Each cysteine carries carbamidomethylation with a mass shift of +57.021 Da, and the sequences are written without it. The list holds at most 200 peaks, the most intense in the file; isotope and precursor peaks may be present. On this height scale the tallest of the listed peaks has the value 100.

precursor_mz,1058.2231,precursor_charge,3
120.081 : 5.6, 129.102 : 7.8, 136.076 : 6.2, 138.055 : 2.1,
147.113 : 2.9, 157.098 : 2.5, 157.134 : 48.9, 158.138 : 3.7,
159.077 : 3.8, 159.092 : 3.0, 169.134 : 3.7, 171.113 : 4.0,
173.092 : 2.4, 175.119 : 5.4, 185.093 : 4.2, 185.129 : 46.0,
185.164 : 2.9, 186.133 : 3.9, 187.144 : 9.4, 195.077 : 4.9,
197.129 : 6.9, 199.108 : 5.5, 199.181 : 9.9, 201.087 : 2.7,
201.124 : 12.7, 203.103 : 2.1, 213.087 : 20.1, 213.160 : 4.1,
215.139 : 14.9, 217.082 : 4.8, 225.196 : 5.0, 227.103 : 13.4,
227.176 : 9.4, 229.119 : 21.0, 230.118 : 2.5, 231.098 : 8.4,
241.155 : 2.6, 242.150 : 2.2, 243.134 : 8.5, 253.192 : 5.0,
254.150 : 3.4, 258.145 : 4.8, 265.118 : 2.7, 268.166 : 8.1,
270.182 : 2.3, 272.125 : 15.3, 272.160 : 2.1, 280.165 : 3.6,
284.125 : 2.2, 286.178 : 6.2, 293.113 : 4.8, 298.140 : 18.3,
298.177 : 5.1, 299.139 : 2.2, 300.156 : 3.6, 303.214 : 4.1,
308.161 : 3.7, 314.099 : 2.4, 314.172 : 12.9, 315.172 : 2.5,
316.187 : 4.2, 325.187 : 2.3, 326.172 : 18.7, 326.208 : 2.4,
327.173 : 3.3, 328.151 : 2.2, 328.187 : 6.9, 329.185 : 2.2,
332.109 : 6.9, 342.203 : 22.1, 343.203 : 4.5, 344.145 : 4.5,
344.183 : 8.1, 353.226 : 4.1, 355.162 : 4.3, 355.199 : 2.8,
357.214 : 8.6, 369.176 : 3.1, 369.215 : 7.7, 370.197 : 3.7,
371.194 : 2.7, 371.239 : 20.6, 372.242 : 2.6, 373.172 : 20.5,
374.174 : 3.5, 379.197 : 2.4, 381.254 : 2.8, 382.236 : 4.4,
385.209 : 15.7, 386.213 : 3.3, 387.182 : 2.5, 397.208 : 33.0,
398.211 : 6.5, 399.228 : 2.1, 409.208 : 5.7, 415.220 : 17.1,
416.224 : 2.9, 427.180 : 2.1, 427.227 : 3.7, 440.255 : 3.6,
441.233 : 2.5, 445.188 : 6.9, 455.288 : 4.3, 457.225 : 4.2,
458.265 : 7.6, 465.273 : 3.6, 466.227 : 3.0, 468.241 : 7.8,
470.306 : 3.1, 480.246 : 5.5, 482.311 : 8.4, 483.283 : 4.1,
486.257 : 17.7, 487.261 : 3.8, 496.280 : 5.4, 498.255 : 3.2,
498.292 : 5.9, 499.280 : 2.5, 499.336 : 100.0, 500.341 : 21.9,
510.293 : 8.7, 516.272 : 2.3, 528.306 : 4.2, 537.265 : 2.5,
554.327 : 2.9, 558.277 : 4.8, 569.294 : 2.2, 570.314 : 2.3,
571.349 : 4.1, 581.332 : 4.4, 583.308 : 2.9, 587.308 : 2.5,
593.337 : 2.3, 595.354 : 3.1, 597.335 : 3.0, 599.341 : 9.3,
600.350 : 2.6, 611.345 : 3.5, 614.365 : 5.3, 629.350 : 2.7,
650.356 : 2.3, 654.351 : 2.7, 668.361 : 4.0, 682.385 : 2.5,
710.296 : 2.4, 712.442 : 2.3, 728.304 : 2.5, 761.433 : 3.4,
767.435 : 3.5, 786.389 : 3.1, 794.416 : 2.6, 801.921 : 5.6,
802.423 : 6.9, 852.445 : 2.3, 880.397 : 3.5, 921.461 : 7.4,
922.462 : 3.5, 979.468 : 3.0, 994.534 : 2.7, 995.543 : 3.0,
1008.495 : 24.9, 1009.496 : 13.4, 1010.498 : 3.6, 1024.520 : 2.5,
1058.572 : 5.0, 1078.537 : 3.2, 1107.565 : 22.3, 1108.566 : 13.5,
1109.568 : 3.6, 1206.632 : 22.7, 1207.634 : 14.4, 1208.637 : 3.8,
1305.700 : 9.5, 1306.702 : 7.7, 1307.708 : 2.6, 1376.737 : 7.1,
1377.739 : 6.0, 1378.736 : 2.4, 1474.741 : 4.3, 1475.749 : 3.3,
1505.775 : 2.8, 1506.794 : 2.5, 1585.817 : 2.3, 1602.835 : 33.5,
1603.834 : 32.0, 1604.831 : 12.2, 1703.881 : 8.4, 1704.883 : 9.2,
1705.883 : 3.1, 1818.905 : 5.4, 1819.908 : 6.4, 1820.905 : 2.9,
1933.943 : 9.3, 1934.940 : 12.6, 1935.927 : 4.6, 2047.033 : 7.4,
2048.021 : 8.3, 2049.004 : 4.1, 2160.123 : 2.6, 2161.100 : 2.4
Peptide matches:
#1 ALETLTGVDIIIDDTPEAVVVSCFDPVRK (very high)
Mods: only the fixed ones; Formula: C140H230N34O47S; Theoretical neutral mass: 3171.6373 Da; Matched intensity: 75%; Bond coverage: 23 of 28; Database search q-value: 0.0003; Source protein: Ribonuclease Y (rny, Q73R54); Measured neutral mass: 3171.647 Da; Residues whose order the peaks leave open: A1-L2, G7-I10, P26-V27
Fragment assignments: y1 147.113, y2 303.214, y4 499.336, y5 614.365, y6 761.433, y7 921.461, y8 1008.495, y9 1107.565, y10 1206.632, y11 1305.700, y12 1376.737, y13 1505.775, y14 1602.835, y14^2 801.921, y15 1703.881, y15^2 852.445, y16 1818.905, y17 1933.943, y18 2047.033, y19 2160.123, b2 185.129, b3 314.172, b4 415.220, b5 528.306, b6 629.350, y1-H2O 129.102, y4-NH3 482.311, y5-NH3 597.335, y14-NH3 1585.817, b4-H2O 397.208, b5-H2O 510.293, b6-H2O 611.345, b7-H2O 668.361, b8-H2O 767.435, b10-H2O 995.543, a2 157.134, a3 286.178, GV internal 157.098, TG internal 159.077, PV-CO internal 169.134, AV internal 171.113, EA-CO internal 173.092, DP-CO internal 185.093, TL-CO internal 187.144, PV internal 197.129, TP internal 199.108, II-CO internal 199.181, EA internal 201.087, DI-CO internal 201.124, ET-CO internal 203.103, DP internal 213.087, TL internal 215.139, DT internal 217.082, PE internal 227.103, II internal 227.176, DI internal 229.119, ET internal 231.098, LE internal 243.134, LTG-H2O internal 254.150, TGV internal 258.145, AVV internal 270.182, GVD internal 272.125, LTG internal 272.160, PEA internal 298.140, TLT-H2O internal 298.177, EAV internal 300.156, DDT-H2O internal 314.099, TLT internal 316.187, LET-H2O internal 326.172, TPE internal 328.151, VDI internal 328.187, DDT internal 332.109, DII internal 342.203, IDD internal 344.145, LET internal 344.183, TGVD internal 373.172, GVDI internal 385.209, EAVV internal 399.228, DIII internal 455.288, PEAVV internal 496.280, immonium F 120.081, a2+i 158.138, b2+i 186.133, b3+i 315.172, LET-H2O internal+i 327.173, DII internal+i 343.203, TGVD internal+i 374.174, GVDI internal+i 386.213, b4-H2O+i 398.211, b4+i 416.224, y4+i 500.341, y14^2+i 802.423, y7+i 922.462, y8+i 1009.496, y8+2i 1010.498, y9+i 1108.566, y9+2i 1109.568, y10+i 1207.634, y10+2i 1208.637, y11+i 1306.702, y11+2i 1307.708, y12+i 1377.739, y12+2i 1378.736, y14+i 1603.834, y14+2i 1604.831, y15+i 1704.883, y15+2i 1705.883, y16+i 1819.908, y16+2i 1820.905, y17+i 1934.940, y17+2i 1935.927, y18+i 2048.021

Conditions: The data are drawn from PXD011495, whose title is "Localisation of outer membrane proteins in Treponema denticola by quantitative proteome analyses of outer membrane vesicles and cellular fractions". Sample: Treponema denticola ATCC 35405. Recorded for this sample: strain: ATCC 35405. The sample was digested using trypsin. Instrument used: Q Exactive. Fragmentation used: HCD.